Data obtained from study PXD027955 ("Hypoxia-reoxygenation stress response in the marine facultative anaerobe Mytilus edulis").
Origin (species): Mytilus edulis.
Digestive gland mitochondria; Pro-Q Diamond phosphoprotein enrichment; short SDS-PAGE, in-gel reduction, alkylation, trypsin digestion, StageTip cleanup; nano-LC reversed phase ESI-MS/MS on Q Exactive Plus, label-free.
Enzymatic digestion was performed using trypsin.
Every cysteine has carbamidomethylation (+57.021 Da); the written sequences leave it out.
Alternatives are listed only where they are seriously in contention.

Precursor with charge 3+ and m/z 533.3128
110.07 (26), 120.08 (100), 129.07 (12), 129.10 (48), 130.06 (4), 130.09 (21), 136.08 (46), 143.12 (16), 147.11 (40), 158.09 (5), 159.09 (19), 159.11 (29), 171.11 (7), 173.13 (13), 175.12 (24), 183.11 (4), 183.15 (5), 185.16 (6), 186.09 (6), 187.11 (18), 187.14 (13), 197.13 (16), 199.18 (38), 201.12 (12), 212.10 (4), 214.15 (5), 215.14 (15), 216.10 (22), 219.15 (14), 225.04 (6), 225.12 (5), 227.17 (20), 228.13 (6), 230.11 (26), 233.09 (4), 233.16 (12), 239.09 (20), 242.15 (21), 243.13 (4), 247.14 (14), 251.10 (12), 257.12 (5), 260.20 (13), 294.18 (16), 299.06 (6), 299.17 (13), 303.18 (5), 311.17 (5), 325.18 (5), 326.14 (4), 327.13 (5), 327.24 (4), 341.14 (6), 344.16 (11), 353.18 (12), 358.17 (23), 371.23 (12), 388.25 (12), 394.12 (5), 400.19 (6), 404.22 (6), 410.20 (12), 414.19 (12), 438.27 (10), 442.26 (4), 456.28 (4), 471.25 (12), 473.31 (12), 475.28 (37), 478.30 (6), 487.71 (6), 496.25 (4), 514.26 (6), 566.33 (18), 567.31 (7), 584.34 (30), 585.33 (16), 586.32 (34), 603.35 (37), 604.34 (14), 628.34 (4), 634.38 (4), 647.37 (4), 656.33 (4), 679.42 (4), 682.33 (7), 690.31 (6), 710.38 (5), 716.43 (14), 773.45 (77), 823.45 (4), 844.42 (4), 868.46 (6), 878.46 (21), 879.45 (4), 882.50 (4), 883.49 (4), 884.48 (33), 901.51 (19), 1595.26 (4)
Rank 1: LLTQQIQGLQSQLK - 0.99
Precursor mass error: -2.1 ppm
Backbone bonds with an ion: 11 of 13
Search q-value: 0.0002
Precursor neutral mass: 1596.917 Da
Fragment assignments:
y1-H2O: 129.10
y1-NH3: 130.09
y1: 147.11
a2: 199.18
b2: 227.17
y2: 260.20
int IQG: 299.17
int QSQ-H2O: 326.14
int QSQ: 344.16
int TQQ: 358.17
y3-NH3: 371.23
y3: 388.25
b4-H2O: 438.27
y8-H2O^2: 442.26
b4: 456.28
int LTQQ: 471.25
y4: 475.28
b5-H2O: 566.33
b5-NH3: 567.31
b5: 584.34
y5-H2O: 585.33
y5-NH3: 586.32
y5: 603.35
b6-H2O: 679.42
y6: 716.43
y7: 773.45
b8: 882.50
y8-H2O: 883.49
y8-NH3: 884.48
y8: 901.51